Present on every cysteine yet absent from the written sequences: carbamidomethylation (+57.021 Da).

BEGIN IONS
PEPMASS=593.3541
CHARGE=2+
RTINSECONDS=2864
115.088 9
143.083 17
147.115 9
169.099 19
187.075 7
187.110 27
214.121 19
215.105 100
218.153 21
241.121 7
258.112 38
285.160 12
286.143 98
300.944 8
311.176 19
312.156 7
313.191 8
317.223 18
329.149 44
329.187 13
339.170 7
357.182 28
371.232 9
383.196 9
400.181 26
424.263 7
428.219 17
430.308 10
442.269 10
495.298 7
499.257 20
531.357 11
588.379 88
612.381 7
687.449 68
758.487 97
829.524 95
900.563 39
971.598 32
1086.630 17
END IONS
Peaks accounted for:
147.115,y1
218.153,y2
317.223,y3
430.308,y4
531.357,y5
588.379,y6
687.449,y7
758.487,y8
829.524,y9
900.563,y10
971.598,y11
1086.630,y12
215.105,b2
286.143,b3
357.182,b4
428.219,b5
499.257,b6
371.232,y8-17^2
442.269,y10-17^2
339.170,b4-18
187.110,a2
329.187,a4
115.088,int(AA-28)
143.083,int(AA)
187.075,int(DA)
214.121,int(AAA)
258.112,int(DAA)
285.160,int(AAAA)
313.191,int(AAAV)
329.149,int(DAAA)
Peptide call: VDAAAAVGTLVAK
Est. probability: 0.99
Molecular formula: C52H92N14O17; Theoretical neutral mass: 1184.6765 Da; Mass error: +14.5 ppm; Share of listed intensity explained: 90%; Bonds covered: 12 of 12; From protein: Large ribosomal subunit protein uL18 (rplR, A0AAW9JVY7); Taxon: Carnobacterium maltaromaticum; Observed mass: 1184.694 Da

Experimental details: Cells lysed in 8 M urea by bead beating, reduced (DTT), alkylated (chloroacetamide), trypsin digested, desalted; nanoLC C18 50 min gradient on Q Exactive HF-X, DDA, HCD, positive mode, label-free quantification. Sample conditions: material: bacterial cells; medium: meat simulation medium; time: exponential growth phase. Proteins were subjected to digestion with trypsin. Data were collected with HCD fragmentation on Q Exactive HF-X.